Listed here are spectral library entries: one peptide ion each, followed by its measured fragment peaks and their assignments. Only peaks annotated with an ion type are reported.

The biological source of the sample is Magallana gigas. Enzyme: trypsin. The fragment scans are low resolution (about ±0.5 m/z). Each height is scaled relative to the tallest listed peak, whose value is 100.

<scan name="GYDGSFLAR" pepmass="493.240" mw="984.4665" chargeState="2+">
<masses>193.1 221.2 246.3 336.2 359.4 462.3 480.4 484.3 506.4 593.5 650.4 740.5 765.5</masses>
<heights>13 11 6 11 8 6 9 100 14 7 22 5 51</heights>
<annotation>"a2" "b2" "y2" "b3" "y3" "b5-18" "b5" "precursor-18(2+)" "y4" "y5" "y6" "b7" "y7"</annotation>
</scan>
Certainty: 0.99